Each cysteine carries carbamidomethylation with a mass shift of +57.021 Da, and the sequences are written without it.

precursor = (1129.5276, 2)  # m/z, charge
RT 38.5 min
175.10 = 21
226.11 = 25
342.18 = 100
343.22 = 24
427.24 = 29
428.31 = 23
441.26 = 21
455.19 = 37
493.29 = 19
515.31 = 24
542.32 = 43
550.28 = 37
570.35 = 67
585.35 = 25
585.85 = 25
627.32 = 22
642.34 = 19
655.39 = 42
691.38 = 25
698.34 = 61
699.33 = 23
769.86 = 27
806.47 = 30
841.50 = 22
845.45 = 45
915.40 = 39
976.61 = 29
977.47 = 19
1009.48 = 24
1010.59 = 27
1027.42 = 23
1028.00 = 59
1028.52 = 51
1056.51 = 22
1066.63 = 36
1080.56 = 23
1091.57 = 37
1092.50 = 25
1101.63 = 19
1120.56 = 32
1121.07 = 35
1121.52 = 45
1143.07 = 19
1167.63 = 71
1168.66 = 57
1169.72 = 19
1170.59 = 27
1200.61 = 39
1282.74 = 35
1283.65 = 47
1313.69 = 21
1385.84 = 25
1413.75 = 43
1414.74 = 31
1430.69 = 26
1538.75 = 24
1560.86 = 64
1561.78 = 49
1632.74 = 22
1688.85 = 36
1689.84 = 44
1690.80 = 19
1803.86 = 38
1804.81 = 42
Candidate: FGHIDGAFMDTGPAWITHER - 99%
Modified residues: none; Elemental formula: C102H144N28O29S; Monoisotopic mass: 2257.0375 Da; Error: +1.4 ppm; Share of listed intensity explained: 58%; Bonds covered: 16 of 19; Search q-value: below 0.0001; From protein: Phosphonate ABC transporter, periplasmic phosphonate-binding protein (Nmar_0875, A9A1D6); Location: 130-149; Organism: Nitrosopumilus maritimus; Stretches of unproven order: F1-G2, P13-A14, H18-E19
Peak identities: b3 = 342.18, y10 = 1167.63, b5 = 570.35, y13 = 1560.86, b7 = 698.34, y10 13C = 1168.66, y13 13C = 1561.78, b8 = 845.45, y15 13C = 1689.84, y4 = 542.32, y12 = 1413.75, y5 = 655.39, y16 13C = 1804.81, y16 = 1803.86, b4 = 455.19, b10 = 1091.57, y9 = 1066.63, y15 = 1688.85, y11 = 1282.74, p-H2O²⁺ = 1120.56, y12 13C = 1414.74, a4 = 427.24, b9 = 976.61, b10 13C = 1092.50, y8 = 1009.48, y18²⁺ = 1027.42, b7 13C = 699.33, b6 = 627.32, y6 = 841.50, y3 = 441.26, y1 = 175.10, b9 13C = 977.47

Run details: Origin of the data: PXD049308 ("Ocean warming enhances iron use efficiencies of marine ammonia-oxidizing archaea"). The sample was prepared from Nitrosopumilus maritimus SCM1. Experimental condition: strain: SCM1; material: whole cells; medium: trace metal clean medium with 1 mM ammonia. The peptides come from proteins digested with trypsin. Instrument: Orbitrap Fusion. Fragment masses are of low resolution, good to about 0.5 m/z.